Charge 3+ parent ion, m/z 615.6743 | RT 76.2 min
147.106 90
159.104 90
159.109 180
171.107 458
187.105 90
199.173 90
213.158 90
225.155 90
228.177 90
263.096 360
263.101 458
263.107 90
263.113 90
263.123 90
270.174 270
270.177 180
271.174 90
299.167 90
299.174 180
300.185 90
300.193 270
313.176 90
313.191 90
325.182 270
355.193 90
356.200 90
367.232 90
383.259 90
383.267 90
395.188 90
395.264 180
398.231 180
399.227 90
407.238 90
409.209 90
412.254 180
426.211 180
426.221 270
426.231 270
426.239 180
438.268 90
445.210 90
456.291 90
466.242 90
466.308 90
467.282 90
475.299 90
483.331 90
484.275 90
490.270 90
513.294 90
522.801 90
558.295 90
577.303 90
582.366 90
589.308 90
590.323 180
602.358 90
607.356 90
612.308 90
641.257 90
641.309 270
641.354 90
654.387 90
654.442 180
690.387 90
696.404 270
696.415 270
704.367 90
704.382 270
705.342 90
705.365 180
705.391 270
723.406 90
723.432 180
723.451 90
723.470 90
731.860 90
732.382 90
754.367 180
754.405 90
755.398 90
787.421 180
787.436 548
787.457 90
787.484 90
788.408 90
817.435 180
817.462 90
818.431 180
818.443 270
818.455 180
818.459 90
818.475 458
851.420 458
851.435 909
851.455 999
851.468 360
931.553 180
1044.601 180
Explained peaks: {"y3 +LM[Oxidation]K": 407.238, "y5 +SM[Oxidation]": 641.309, "y7 +PL": 851.435, "y7²⁺": 426.221, "y15²⁺": 731.860, "y16²⁺ +L": 788.408, "b3 +VAV": 270.177, "b4 +L": 383.267, "b7 +GAA": 582.366, "b9 +GG": 696.404, "y4-CH4SO": 490.270, "y5-CH4SO": 577.303, "y6-CH4SO": 690.387, "y7-CH4SO": 787.436}
Peptide candidates:
1) VAVLGAAGGIGQPLSM[Oxidation]LM[Oxidation]K [90%]
Modified residues: oxidation on M16 and oxidation on M18 | Precursor error: +6.0 ppm | Backbone bonds with an ion: 7 of 18 | Neutral mass: 1844.001 Da

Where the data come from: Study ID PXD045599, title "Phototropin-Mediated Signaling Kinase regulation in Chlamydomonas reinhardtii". The sample derives from Chlamydomonas reinhardtii. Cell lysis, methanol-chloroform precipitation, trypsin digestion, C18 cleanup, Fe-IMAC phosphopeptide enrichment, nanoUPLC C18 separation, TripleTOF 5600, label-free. Digest: trypsin. The measurements were made on TripleTOF 5600.